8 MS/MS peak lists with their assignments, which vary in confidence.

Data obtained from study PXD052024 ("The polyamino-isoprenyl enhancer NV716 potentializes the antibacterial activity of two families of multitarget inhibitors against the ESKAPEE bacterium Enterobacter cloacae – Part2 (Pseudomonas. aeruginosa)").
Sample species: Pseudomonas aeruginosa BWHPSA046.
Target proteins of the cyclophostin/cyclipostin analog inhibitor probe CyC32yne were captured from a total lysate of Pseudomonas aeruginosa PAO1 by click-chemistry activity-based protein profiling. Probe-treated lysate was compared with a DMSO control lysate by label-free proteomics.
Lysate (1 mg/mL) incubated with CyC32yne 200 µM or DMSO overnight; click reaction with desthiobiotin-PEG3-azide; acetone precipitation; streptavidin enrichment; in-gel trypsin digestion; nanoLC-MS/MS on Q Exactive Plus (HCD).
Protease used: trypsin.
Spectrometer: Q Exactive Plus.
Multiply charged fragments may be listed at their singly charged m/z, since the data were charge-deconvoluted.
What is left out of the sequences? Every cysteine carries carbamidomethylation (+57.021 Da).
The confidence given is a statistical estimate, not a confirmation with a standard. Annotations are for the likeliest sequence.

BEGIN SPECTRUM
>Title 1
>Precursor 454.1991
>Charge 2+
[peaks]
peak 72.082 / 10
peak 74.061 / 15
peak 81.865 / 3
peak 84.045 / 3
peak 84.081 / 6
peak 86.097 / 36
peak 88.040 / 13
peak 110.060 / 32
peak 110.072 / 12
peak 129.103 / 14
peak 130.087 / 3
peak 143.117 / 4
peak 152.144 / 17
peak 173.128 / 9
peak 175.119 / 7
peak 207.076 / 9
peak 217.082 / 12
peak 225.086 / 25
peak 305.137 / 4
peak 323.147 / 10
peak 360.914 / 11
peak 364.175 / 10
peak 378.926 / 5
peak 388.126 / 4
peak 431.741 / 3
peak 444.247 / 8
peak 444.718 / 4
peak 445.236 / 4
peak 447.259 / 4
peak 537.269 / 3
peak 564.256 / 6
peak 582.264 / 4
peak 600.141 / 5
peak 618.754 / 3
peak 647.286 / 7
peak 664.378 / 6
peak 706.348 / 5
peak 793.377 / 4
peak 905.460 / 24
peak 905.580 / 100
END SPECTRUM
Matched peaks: nothing assigned
Possible peptides: none found

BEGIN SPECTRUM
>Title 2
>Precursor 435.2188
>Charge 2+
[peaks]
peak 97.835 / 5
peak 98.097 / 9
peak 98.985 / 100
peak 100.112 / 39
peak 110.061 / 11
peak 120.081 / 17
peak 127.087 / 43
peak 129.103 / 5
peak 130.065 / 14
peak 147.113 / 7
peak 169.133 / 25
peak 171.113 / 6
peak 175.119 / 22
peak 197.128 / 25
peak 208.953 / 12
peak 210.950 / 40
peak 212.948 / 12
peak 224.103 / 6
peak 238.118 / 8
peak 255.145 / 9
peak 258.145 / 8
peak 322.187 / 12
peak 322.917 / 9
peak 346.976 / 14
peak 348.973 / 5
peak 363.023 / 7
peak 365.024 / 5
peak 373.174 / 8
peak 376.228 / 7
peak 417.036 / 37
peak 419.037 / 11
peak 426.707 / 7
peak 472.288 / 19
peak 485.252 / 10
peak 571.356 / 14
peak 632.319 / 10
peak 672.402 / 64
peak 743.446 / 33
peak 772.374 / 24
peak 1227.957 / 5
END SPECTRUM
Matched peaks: nothing assigned
Possible peptides: unassigned

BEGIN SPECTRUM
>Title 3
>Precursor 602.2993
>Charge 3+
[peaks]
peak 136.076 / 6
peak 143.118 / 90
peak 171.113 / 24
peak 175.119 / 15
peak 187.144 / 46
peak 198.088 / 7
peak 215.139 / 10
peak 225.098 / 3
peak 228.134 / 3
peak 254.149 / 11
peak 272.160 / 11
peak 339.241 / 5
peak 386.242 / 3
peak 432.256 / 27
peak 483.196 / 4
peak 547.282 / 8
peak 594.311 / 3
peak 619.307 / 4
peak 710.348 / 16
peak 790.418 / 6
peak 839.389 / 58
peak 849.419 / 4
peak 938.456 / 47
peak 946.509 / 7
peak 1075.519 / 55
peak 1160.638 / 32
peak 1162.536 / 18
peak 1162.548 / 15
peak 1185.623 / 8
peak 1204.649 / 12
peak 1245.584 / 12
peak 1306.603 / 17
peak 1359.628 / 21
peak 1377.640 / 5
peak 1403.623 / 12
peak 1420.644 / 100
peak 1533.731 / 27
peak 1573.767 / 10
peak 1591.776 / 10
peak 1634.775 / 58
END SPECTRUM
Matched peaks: nothing assigned
Possible peptides: no peptide assigned

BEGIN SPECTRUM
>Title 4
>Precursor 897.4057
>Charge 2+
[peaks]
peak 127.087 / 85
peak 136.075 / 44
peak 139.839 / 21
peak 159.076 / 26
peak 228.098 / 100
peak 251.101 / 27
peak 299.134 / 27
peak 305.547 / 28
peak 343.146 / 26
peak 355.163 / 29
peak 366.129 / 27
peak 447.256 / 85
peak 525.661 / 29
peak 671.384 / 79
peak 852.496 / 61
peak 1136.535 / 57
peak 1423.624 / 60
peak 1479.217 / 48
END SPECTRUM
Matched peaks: nothing assigned
Possible peptides: no reliable match

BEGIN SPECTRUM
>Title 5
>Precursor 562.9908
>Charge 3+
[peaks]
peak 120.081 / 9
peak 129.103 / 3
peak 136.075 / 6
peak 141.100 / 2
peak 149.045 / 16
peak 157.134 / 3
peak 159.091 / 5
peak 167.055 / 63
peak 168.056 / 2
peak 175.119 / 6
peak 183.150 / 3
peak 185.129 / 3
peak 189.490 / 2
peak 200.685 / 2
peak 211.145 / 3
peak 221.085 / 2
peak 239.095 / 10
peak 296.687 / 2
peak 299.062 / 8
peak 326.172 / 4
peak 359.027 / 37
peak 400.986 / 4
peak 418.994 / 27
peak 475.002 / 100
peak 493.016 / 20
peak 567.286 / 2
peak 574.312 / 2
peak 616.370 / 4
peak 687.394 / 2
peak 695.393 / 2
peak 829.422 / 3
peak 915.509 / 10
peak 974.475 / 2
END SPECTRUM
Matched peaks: nothing assigned
Possible peptides: no peptide assigned

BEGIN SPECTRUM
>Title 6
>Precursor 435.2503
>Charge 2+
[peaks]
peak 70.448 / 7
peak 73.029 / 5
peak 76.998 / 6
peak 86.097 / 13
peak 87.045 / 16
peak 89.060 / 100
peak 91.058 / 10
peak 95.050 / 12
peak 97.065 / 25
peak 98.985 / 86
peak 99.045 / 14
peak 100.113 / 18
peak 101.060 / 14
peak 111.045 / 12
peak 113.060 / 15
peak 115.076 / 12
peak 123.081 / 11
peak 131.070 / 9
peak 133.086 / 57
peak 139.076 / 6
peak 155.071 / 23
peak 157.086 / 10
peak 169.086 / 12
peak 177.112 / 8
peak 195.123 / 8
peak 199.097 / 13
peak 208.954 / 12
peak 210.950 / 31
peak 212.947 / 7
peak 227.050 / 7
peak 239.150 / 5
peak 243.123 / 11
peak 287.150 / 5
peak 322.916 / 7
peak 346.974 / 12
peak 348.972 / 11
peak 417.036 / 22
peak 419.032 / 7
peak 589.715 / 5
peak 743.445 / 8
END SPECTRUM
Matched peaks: nothing assigned
Possible peptides: unassigned

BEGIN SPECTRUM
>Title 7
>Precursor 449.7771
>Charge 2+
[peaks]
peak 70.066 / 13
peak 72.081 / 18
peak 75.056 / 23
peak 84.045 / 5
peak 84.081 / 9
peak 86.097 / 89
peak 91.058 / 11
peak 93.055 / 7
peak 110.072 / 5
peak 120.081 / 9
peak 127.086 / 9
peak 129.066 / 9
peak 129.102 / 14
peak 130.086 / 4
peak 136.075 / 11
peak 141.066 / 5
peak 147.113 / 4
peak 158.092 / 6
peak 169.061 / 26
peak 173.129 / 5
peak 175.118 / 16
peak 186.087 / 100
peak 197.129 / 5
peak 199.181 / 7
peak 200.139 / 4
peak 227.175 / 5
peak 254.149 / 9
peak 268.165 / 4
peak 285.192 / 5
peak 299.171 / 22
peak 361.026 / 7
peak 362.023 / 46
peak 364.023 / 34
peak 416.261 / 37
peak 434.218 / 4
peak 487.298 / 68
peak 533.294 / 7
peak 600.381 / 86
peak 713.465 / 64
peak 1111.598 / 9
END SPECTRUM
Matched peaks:
* 175.118 = y1 +R
* 416.261 = y4 +GLA
* 487.298 = y5 +A
* 600.381 = y6 +L
* 713.465 = y7 +I
* 186.087 = b2 +GQ
* 299.171 = b3 +I
* 169.061 = b2-NH3
* 158.092 = a2
* 129.066 = internal AG
* 199.181 = internal IL-CO
* 227.175 = internal IL
* 84.045 = imm Q-NH3
* 86.097 = imm L/I
Possible peptides:
  GQILAGLAR (0.90)
PTMs: none
Monoisotopic mass: 897.5396 Da
Residues whose order the peaks leave open: G1-Q2, G6-A8

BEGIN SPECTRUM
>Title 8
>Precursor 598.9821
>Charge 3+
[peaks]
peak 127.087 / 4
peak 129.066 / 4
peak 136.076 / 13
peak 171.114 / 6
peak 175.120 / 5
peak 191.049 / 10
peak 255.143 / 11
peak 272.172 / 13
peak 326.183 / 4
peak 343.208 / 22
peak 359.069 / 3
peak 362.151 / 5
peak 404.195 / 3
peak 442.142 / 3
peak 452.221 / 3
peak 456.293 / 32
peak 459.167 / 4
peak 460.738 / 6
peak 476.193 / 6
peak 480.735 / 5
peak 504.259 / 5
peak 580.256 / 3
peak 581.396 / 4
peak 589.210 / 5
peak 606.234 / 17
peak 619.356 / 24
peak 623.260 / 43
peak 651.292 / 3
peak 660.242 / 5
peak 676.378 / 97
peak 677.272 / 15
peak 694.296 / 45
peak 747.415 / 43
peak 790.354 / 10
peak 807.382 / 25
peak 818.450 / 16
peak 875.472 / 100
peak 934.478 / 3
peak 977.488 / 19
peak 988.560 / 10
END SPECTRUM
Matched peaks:
* 175.120 = y1 +R
* 818.450 = y6
* 875.472 = y7 +G
* 460.738 = b7 2+
* 977.488 = b8 +G
* 452.221 = b7-NH3 2+
* 480.735 = b8-NH3 2+
* 504.259 = internal FGWL
* 580.256 = internal ERM(+15.99)F
Possible peptides:
  NIIERM(+15.99)FGWLKESR (0.35)